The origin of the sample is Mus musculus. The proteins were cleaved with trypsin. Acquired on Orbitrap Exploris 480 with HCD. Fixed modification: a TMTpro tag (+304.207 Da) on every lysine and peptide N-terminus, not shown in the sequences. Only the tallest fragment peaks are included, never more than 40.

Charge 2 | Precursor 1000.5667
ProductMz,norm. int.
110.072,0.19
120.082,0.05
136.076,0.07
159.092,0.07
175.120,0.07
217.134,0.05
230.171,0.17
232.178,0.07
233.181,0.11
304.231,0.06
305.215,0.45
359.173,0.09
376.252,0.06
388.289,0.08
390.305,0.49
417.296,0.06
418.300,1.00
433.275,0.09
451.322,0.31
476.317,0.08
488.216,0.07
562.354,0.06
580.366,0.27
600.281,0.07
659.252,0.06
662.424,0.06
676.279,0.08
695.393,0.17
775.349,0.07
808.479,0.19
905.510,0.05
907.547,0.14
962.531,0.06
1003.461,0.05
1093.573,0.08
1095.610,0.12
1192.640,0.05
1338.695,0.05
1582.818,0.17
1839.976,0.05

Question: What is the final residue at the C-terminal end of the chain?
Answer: Lysine, written K.

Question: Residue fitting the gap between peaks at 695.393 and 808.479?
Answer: The spacing of 113.086 matches leucine or isoleucine (L/I), whose residue mass is 113.084.

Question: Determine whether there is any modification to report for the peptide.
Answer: No.

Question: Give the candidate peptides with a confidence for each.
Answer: LPFNEGMVLDEK
Chance of being right: 90%

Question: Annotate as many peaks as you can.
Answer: 120.082 immonium F, 305.215 cleaved tag, 359.173 internal-PFN, 390.305 a1, 418.300 b1, 451.322 y1, 488.216 internal-PFNE, 562.354 y2-18, 580.366 y2, 662.424 b3, 676.279 internal-PFNEGM, 695.393 y3, 808.479 y4, 905.510 b5, 907.547 y5, 962.531 b6, 1093.573 b7, 1095.610 y7, 1192.640 b8, 1338.695 y9, 1582.818 y11

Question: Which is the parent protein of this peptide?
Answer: ATP-binding cassette sub-family B member 10, mitochondrial (Abcb10, Q9JI39), residues 440 to 451.

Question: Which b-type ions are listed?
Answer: b1, b3, b5, b6, b7 and b8.